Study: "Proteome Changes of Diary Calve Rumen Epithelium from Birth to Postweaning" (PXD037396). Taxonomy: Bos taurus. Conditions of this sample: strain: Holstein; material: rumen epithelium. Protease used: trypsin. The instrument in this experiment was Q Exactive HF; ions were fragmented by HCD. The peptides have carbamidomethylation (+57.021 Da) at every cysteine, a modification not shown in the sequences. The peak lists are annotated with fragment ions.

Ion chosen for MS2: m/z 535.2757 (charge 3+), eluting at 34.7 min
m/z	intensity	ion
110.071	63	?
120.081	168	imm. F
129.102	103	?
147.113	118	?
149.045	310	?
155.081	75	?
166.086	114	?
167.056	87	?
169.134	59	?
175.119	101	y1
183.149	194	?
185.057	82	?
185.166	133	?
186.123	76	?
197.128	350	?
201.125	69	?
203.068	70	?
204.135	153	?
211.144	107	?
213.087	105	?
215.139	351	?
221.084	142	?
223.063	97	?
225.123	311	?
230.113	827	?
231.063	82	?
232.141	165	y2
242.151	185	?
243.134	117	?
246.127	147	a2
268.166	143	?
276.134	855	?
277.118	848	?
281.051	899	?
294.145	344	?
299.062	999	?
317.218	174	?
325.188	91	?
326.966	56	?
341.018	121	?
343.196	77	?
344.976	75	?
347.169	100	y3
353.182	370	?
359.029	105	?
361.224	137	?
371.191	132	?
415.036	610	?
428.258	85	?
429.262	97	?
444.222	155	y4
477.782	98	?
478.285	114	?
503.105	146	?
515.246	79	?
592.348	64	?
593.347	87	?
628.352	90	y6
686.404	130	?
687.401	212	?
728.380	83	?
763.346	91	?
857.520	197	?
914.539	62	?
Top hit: CICKPGFILAPN[+0.9840]GR (tentative)
Measured neutral mass: 1602.805 Da